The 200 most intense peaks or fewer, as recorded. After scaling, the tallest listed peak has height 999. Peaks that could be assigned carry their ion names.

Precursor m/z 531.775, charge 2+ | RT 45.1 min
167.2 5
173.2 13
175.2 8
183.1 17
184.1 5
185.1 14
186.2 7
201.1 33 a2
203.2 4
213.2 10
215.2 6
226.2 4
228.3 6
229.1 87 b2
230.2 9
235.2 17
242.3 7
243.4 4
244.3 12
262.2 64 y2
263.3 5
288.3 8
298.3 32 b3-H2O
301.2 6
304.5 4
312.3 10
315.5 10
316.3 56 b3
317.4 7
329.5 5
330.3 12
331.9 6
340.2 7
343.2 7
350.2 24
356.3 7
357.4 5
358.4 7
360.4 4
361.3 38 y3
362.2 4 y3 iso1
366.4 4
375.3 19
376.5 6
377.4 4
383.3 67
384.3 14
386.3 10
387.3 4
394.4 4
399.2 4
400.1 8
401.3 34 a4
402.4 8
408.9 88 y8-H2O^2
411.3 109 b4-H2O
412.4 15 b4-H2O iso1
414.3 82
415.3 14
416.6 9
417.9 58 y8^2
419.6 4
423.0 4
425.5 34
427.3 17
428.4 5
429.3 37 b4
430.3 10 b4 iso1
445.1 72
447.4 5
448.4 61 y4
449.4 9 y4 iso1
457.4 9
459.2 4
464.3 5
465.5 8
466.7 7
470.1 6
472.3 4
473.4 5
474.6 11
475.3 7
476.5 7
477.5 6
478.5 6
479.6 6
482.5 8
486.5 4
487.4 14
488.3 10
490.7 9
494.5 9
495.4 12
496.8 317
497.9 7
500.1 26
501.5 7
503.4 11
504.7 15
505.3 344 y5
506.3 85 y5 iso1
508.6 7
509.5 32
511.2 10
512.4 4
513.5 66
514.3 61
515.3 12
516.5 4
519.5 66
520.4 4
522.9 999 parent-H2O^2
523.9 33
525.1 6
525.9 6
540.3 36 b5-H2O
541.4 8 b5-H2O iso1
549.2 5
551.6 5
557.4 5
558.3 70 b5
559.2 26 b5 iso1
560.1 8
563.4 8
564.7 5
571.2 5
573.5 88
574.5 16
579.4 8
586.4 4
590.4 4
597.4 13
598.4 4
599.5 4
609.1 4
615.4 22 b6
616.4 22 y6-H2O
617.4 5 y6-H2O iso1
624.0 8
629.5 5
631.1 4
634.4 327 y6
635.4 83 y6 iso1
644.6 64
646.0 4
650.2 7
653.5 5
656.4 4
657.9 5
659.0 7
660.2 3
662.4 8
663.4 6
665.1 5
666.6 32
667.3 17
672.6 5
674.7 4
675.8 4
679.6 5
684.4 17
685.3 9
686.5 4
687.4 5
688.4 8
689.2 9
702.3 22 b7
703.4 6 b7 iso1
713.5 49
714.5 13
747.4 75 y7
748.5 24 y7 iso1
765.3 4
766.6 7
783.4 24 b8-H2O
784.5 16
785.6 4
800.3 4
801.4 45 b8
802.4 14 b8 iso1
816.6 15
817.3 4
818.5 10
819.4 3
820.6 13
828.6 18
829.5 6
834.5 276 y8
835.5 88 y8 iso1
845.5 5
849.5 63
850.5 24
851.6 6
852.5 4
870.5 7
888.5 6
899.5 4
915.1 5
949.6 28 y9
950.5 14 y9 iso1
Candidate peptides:
1) IDSLEGSVSR - secure, 99%
Explained intensity: 60% | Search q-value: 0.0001 | Measured neutral mass: 1061.535 Da

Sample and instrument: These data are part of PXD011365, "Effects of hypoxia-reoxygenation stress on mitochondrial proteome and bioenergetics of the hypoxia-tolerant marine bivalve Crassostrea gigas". The sample is from Magallana gigas. Sample details: material: gill mitochondria; extract: phosphoprotein-enriched mitochondrial proteins. Digestion of the proteins employed trypsin. Fragment ions were generated by CID. Fragment m/z values are accurate only to about 0.5.